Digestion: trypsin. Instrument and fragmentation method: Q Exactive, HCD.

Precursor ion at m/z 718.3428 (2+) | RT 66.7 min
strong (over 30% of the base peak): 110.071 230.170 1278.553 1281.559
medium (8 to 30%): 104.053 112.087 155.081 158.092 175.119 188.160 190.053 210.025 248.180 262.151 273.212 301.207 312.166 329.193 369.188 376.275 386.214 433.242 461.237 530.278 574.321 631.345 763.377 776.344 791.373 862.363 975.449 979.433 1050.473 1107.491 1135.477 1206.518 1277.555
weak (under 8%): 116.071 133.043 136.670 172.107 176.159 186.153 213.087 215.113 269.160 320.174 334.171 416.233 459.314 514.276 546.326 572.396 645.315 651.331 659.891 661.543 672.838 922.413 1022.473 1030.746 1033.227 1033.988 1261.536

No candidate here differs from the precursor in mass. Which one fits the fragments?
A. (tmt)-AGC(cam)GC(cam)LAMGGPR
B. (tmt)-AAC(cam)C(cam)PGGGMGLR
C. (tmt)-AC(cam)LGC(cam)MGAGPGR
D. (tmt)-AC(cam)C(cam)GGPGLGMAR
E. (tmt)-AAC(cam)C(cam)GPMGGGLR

C fits best. b and y ions matched: 7 for A, 3 for B, 17 for C, 5 for D and 3 for E.

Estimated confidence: 0.99
Annotation:
175.119 → y_1
329.193 → y_3
386.214 → y_4
514.276 → y_6
645.315 → y_7
862.363 → y_9
975.449 → y_10
1135.477 → y_11
301.207 → b_1
461.237 → b_2
574.321 → b_3
631.345 → b_4
791.373 → b_5
922.413 → b_6
979.433 → b_7
1050.473 → b_8
1107.491 → b_9
158.092 → y_1-NH3
215.113 → y_2-NH3
312.166 → y_3-NH3
369.188 → y_4-NH3
273.212 → a_1
433.242 → a_2
546.326 → a_3
763.377 → a_5
1022.473 → a_8
155.081 → int. GP
104.053 → Imm-M
112.087 → Imm-R-NH3
133.043 → Imm-C(cam)
230.170 → intact tag